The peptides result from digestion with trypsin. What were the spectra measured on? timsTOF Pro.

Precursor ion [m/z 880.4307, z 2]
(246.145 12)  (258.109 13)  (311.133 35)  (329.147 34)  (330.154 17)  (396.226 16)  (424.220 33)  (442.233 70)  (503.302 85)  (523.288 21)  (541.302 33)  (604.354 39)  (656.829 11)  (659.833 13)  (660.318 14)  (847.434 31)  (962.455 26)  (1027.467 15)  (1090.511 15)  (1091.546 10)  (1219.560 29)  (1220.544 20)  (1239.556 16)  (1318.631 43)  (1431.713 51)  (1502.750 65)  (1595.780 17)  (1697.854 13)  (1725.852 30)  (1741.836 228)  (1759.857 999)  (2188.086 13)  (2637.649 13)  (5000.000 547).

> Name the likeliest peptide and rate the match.
EQALVEQENDTPMKK - very strong

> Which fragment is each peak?
- 258.109: b2
- 311.133: b3-H2O
- 329.147: b3
- 424.220: b4-H2O
- 442.233: b4
- 503.302: y4
- 523.288: b5-H2O
- 541.302: b5
- 604.354: y5
- 962.455: y8
- 1090.511: y9
- 1219.560: y10
- 1239.556: b11-H2O
- 1318.631: y11
- 1431.713: y12
- 1502.750: y13
- 1759.857: precursor

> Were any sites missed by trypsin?
Number missed: 1, directly after K14.

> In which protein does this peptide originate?
Ubiquitin carboxyl-terminal hydrolase MINDY (EDS130_LOCUS35025, A0A815JPS3, Adineta ricciae), residues 276 to 290; it is shared, with other genes numbering 1.

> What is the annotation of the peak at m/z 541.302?
At m/z 541.302: b5, corresponding to the first 5 residues (EQALV), charge 1+.

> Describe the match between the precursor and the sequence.
Since the calculated m/z is 880.4302, the error works out to +0.6 ppm.